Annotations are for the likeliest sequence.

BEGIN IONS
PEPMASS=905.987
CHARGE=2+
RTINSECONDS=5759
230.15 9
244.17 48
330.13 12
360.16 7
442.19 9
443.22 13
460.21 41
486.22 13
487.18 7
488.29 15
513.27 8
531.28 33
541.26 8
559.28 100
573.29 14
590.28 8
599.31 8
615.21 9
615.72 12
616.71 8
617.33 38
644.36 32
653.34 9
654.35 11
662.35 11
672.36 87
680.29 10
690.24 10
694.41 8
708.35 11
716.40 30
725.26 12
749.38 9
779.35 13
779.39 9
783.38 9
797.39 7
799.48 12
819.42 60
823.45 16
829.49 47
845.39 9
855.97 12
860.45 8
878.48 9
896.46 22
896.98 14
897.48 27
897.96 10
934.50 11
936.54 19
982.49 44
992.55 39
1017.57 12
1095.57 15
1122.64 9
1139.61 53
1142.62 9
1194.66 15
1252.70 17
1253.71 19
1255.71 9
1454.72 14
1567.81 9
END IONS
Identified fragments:
y2+ 244.17
y4+ 488.29
b2+ 230.15
b4+ 460.21
b5+ 573.29
b11++ 662.35
b12+ 1454.72
b13+ 1567.81
b4-H2O+ 442.19
b11-H2O++ 653.34
precursor-H2O++ 896.98
precursor-NH3++ 897.48
What it could be:
* TKDDLLFYLVDMIPK (prob. 0.75)
* TKDDLLFYVLDMIPK (prob. 0.15)
Observed mass: 1809.959 Da

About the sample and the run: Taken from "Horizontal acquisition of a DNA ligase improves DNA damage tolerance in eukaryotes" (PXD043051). The sample is from Adineta vaga. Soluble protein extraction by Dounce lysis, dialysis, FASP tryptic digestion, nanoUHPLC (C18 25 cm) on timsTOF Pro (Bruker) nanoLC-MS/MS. Enzyme used for proteolysis: trypsin. Tandem mass spectra were obtained on timsTOF Pro.